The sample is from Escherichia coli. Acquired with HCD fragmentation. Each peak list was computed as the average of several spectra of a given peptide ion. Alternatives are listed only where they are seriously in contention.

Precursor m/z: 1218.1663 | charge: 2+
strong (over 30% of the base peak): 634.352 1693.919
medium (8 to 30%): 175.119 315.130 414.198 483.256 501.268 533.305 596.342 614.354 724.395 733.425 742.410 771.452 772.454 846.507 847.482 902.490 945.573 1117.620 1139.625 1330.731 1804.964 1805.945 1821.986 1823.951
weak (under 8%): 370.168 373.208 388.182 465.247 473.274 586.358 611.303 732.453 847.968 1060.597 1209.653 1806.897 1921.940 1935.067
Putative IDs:
* IGTTGAIQPHI(+15.99)NVGDVLVTTASVR	99%
Molecular formula: C105H179N31O35; Theoretical neutral mass: 2434.3180 Da; Intensity explained: 75%; Cleavages seen: 13 of 23; Protein: Uridine phosphorylase (udp, P12758); Residues: 92-115
Explained peaks:
175.119 → y_1+
533.305 → y_5+
634.352 → y_6+
733.425 → y_7+
846.507 → y_8+
945.573 → y_9+
1060.597 → y_10+
1117.620 → y_11+
1330.731 → y_13+
1693.919 → y_16+
1821.986 → y_17+
1935.067 → y_18+
373.208 → b_4+
501.268 → b_6+
614.354 → b_7+
742.410 → b_8+
1804.964 → y_17-NH3+
902.490 → y_17-H2O++
483.256 → b_6-H2O+
596.342 → b_7-H2O+
724.395 → b_8-H2O+
473.274 → a_6+
586.358 → a_7+
1209.653 → parent-NH3++
1805.945 → y_17-NH3+ isotope